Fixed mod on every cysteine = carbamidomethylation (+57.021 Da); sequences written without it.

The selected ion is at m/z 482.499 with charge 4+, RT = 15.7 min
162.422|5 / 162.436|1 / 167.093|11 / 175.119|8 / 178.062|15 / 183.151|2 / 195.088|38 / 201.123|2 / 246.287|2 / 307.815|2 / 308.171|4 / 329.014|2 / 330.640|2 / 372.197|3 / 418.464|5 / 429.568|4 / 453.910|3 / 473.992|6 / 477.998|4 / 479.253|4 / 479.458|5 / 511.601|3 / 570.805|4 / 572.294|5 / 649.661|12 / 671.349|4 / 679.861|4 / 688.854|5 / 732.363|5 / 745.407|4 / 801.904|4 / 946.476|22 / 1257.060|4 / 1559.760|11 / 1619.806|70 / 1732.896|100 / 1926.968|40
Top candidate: GHLSSSPQRPHHSSTRR, very likely, 90%
PTMs: none
Theoretical neutral mass: 1925.9681 Da
Explained intensity: 69%
Bond coverage: 6 of 16
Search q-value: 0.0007
Source protein: Myelin basic protein (mbpa, A0A6P6RKG4)
Location: 45-61
Precursor neutral mass: 1925.967 Da
Stretches of unproven order: G1-H2, P7-H11, H12-R16
Labelled peaks:
162.422|5 (unassigned) / 162.436|1 (unassigned) / 167.093|11 (a2) / 175.119|8 (y1) / 178.062|15 (unassigned) / 183.151|2 (unassigned) / 195.088|38 (b2) / 201.123|2 (internal LS) / 246.287|2 (unassigned) / 307.815|2 (unassigned) / 308.171|4 (b3) / 329.014|2 (unassigned) / 330.640|2 (unassigned) / 372.197|3 (y6++) / 418.464|5 (unassigned) / 429.568|4 (unassigned) / 453.910|3 (unassigned) / 473.992|6 (unassigned) / 477.998|4 (precursor-H2O++++) / 479.253|4 (unassigned) / 479.458|5 (unassigned) / 511.601|3 (y13+++) / 570.805|4 (unassigned) / 572.294|5 (unassigned) / 649.661|12 (unassigned) / 671.349|4 (y11-NH3++) / 679.861|4 (y11++) / 688.854|5 (unassigned) / 732.363|5 (unassigned) / 745.407|4 (unassigned) / 801.904|4 (y14-NH3++) / 946.476|22 (unassigned) / 1257.060|4 (unassigned) / 1559.760|11 (unassigned) / 1619.806|70 (y14) / 1732.896|100 (y15) / 1926.968|40 (precursor)

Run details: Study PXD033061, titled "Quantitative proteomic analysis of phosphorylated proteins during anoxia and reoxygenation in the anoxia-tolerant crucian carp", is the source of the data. The sample originates from Carassius carassius. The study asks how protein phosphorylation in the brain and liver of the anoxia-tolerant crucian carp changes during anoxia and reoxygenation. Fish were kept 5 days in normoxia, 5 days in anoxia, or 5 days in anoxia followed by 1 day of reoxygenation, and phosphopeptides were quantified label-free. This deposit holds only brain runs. Conditions of this sample: material: brain; extract: phosphopeptides (TiO2 enrichment). Peptides were produced with trypsin as the protease. What were the spectra measured on? Q Exactive.